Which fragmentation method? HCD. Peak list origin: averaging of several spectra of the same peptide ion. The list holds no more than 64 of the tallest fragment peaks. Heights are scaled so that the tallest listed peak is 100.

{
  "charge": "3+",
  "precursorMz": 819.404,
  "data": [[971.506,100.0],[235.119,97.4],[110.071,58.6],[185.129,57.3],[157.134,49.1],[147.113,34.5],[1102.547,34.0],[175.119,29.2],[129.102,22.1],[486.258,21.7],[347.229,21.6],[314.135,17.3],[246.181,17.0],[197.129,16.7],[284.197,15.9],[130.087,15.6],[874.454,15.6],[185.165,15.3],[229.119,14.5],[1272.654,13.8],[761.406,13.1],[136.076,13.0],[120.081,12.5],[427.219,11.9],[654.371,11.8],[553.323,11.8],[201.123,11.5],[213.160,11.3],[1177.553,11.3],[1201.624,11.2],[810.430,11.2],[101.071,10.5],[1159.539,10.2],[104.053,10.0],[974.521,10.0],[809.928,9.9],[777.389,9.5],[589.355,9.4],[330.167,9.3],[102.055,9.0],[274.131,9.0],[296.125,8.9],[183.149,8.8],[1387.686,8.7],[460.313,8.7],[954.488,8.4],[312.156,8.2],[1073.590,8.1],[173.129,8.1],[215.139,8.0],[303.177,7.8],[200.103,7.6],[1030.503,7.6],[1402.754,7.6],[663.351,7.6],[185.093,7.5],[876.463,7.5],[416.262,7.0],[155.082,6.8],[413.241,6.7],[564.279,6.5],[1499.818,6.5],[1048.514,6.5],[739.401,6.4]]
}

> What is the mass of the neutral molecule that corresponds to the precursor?
2455.190 Da; that is (m/z − 1.00728) times 3.

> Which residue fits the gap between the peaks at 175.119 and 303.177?
gap=128.058; residue=glutamine (Q); residue mass=128.059

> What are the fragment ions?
[(175.119, "y1"), (303.177, "y2"), (416.262, "y3"), (553.323, "y4"), (654.371, "y5"), (874.454, "y7"), (971.506, "y8"), (486.258, "y8^2"), (1102.547, "y9"), (1201.624, "y10"), (1272.654, "y11"), (1387.686, "y12"), (185.129, "b2"), (284.197, "b3"), (413.241, "b4"), (954.488, "y8-NH3"), (157.134, "a2"), (155.082, "internal PG"), (185.165, "internal LV-CO"), (200.103, "internal AQ"), (201.123, "internal VE-CO"), (213.160, "internal LV"), (229.119, "internal VE"), (312.156, "internal VET-H2O"), (330.167, "internal VET"), (101.071, "Q immonium"), (102.055, "E immonium"), (104.053, "M immonium"), (110.071, "H immonium"), (136.076, "Y immonium")]

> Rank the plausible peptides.
ALVETAQNNQDAVMPGYTHLQR
Match probability: 99%